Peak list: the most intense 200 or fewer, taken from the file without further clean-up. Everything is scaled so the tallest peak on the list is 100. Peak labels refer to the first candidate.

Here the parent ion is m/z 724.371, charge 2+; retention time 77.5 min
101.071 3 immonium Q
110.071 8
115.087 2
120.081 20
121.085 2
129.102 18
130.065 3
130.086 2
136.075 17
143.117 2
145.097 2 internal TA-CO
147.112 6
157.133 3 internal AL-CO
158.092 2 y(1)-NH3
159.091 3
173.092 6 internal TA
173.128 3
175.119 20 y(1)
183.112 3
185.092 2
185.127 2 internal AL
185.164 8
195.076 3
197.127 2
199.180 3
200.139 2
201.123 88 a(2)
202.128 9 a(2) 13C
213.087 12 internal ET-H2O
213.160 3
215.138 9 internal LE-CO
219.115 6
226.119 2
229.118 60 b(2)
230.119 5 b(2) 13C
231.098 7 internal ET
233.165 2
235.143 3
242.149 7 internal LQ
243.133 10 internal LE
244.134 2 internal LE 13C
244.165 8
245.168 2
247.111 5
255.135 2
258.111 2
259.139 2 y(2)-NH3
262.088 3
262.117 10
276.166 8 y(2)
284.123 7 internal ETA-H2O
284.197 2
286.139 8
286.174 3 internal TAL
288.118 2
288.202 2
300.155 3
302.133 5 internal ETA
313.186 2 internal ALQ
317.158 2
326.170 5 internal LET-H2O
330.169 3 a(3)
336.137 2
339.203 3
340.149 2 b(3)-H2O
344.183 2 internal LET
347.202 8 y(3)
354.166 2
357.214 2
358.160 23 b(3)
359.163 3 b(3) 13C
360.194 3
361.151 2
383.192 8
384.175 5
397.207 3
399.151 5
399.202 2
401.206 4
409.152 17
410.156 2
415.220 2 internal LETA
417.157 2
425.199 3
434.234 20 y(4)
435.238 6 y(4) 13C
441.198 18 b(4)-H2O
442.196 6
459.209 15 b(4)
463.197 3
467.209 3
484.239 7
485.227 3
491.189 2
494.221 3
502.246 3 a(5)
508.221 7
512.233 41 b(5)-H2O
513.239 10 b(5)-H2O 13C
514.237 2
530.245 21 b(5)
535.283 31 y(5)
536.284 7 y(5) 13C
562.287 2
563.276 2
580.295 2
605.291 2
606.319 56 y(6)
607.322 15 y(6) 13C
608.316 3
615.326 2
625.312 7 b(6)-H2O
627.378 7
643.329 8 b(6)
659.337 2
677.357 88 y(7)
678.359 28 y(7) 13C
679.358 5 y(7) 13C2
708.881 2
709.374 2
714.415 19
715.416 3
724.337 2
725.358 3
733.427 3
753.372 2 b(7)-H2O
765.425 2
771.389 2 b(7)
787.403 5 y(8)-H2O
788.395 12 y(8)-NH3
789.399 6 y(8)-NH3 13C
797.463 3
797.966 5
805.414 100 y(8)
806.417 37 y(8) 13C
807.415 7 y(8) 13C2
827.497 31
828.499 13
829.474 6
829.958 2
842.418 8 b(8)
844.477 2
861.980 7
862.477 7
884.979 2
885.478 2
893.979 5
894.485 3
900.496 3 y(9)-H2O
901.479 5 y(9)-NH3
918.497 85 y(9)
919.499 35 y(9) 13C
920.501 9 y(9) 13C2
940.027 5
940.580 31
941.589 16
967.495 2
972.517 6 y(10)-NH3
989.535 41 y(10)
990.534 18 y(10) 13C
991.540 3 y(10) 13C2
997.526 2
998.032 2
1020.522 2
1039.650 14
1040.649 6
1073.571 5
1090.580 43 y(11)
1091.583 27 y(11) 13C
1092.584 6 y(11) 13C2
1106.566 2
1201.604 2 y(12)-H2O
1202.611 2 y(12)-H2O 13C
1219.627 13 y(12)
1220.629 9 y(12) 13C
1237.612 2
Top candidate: DLETALQAATSATR (prob. 0.99)
PTMs: none; Explained intensity: 70%; Bond coverage: 12 of 13; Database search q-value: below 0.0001

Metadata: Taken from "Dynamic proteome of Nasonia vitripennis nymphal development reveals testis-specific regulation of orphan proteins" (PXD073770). The material is from Nasonia vitripennis. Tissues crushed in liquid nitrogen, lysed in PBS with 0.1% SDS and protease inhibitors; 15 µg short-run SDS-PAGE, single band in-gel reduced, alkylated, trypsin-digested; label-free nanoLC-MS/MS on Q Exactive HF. The enzyme used for digestion was trypsin. Spectrometer: Q Exactive HF.